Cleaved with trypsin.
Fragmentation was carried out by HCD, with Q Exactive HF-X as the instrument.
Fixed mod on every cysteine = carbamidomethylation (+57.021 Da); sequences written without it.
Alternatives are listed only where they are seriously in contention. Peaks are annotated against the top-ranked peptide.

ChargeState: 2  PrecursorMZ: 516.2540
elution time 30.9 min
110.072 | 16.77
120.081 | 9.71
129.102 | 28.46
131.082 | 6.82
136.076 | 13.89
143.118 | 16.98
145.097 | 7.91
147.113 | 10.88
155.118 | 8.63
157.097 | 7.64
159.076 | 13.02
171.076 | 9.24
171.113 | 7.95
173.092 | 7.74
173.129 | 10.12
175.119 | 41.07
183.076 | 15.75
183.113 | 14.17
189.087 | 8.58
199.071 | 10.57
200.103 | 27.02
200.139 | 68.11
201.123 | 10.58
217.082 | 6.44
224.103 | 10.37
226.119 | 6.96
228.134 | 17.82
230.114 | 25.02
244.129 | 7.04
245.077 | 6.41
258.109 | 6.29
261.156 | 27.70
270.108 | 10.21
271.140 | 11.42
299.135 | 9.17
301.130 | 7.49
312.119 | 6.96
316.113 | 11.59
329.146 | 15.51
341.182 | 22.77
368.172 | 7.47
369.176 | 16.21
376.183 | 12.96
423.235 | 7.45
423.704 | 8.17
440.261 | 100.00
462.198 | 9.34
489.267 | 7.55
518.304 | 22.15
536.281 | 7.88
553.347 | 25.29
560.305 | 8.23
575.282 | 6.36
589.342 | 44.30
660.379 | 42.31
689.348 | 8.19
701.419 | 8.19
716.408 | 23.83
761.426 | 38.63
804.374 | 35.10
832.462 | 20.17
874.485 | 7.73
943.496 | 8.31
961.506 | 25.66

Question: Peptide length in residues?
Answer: The peptide is 9 residues long.

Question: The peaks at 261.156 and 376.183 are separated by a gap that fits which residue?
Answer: The separation is 115.027, consistent with aspartate (D) at residue mass 115.027.

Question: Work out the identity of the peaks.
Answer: y1-18 at 129.102, y1 at 147.113, a2 at 200.139, b2 at 228.134, y2-17 at 244.129, y2 at 261.156, y3 at 376.183, y4 at 489.267, y5 at 560.305, y6 at 689.348, y7 at 804.374

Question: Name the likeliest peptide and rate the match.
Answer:
  NLDEAIDNK 99%

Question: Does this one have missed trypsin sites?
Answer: None present.

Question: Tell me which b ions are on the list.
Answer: b2.